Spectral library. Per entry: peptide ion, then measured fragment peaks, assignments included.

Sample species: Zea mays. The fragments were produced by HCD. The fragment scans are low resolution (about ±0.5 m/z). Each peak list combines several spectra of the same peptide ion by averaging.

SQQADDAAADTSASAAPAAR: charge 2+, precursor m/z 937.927
175.14 13 [y1]
216.17 31 [b2]
315.17 10
344.16 24 [b3]
397.27 14 [b4-H2O or y4-NH3]
413.27 11
414.34 83 [y4]
415.27 24 [b4]
484.33 11
485.33 35 [y5]
535.40 23
536.34 10
556.38 17 [y6]
627.29 11 [b6-H2O]
643.43 29 [y7]
698.44 10 [b7-H2O]
714.54 18 [y8]
716.39 13 [b7]
787.37 11 [b8]
801.52 30 [y9]
840.53 10 [b9-H2O]
841.57 32
842.57 21
873.52 17
902.53 55 [y10]
903.55 18 [y10 M+1]
1017.60 70 [y11]
1018.59 20 [y11 M+1]
1088.63 100 [y12]
1089.60 37 [y12 M+1]
1159.63 90 [y13]
1160.61 33 [y13 M+1]
1230.66 46 [y14]
1231.74 18 [y14 M+1]
1345.70 31 [y15]
1346.80 13 [y15 M+1]
1460.74 36 [y16]
1461.70 24 [b16]
1531.77 31 [y17]
1532.81 19 [y17 M+1]
Probability correct: 99%

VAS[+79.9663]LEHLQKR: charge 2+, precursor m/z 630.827
496.95 77 [y8-H3PO4++]
532.44 42 [y9-H3PO4++]
544.39 18 [y4]
582.02 100 [parent-H3PO4++]
681.46 30 [y5]
810.53 21 [y6]
923.60 12 [y7]
992.62 9 [y8-H3PO4]
993.61 4 [y8-H3PO4 M+1]
1063.67 5 [y9-H3PO4]
Probability correct: 99%

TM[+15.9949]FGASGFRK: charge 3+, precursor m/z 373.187
129.38 52
130.12 26 [y1-NH3]
136.14 22
137.34 31
147.13 49 [y1]
150.04 20
151.05 35
157.11 42
158.06 27
167.09 23
173.20 25
175.15 41
177.06 21
185.10 33
199.20 46
203.19 24
205.12 35
212.97 38
214.03 51
214.98 64
215.97 33
216.97 37
231.09 26 [b2-H2O]
232.99 20
235.02 24
260.25 23
286.23 25 [y2-NH3]
295.02 64
303.26 25 [y2]
379.30 31
431.34 21
466.37 36
507.41 50 [y4]
544.39 20
594.38 100 [y5]
595.42 22 [y5 M+1]
631.47 35
632.42 32
665.47 21 [y6]
722.52 67 [y7]
Probability correct: 99%

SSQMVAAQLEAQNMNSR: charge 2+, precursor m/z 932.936
129.43 16
175.20 12 [y1 or b2]
285.17 16 [b3-H2O]
303.18 32 [b3]
342.15 14
358.14 14
376.33 10 [y3]
413.29 10
434.26 39 [b4]
505.28 12 [a5]
507.34 15 [y4]
533.28 17 [b5]
604.33 11 [b6]
621.38 19 [y5]
622.36 12
675.45 14 [b7]
749.39 20 [y6]
750.40 11 [y6 M+1]
820.51 43 [y7]
821.50 22 [y7 M+1]
949.46 60 [y8]
950.54 31 [y8 M+1]
1062.62 63 [y9]
1063.65 38 [y9 M+1]
1064.60 12
1172.60 13 [y10-H2O]
1173.69 12
1174.69 13
1190.64 48 [y10]
1191.63 30 [y10 M+1]
1192.61 11
1261.64 66 [y11]
1262.61 31 [y11 M+1]
1263.61 14
1315.73 14 [y12-NH3]
1332.72 100 [y12]
1333.71 81 [y12 M+1]
1334.74 27
1431.83 23 [y13]
1432.80 23 [y13 M+1]
Probability correct: 99%